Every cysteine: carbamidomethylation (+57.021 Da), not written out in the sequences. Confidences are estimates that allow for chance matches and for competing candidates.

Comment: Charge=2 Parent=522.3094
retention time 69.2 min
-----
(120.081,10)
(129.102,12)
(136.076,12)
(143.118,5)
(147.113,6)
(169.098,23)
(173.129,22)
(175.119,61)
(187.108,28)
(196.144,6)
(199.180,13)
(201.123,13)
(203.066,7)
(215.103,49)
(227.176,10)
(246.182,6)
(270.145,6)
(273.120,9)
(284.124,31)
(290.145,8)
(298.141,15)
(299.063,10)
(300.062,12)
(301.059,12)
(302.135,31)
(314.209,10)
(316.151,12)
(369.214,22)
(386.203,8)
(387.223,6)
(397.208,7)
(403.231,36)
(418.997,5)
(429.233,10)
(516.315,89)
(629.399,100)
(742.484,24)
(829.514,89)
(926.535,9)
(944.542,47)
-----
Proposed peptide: VDSLLIIDR (confidence 0.99)
Modified residues: none | Chemical formula: C46H82N12O15 | Calculated mass: 1042.6023 Da | Error: +1.9 ppm | Explained intensity: 83% | Bond coverage: 8 of 8 | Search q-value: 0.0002 | Organism: Clostridioides difficile | Neutral mass: 1042.604 Da
Matched peaks:
- internal SL-28, 173.129
- y1, 175.119
- a2, 187.108
- internal LL-28, 199.180
- internal SL, 201.123
- internal DS, 203.066
- b2, 215.103
- internal LL, 227.176
- y2-17, 273.120
- b3-18, 284.124
- y2, 290.145
- internal DSL-18, 298.141
- b3, 302.135
- internal SLL, 314.209
- internal DSL, 316.151
- y3-17, 386.203
- b4-18, 397.208
- y3, 403.231
- internal DSLL, 429.233
- y4, 516.315
- y5, 629.399
- y6, 742.484
- y7, 829.514
- y8-18, 926.535
- y8, 944.542

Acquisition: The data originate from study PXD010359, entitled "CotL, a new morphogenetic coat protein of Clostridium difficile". The material is from Clostridioides difficile 630. Sample conditions: strain: 630; material: spores; extract: total spore proteins, urea 8 M. The proteins had been digested by trypsin. Peptides were fragmented with HCD and the spectra were recorded on Q Exactive HF.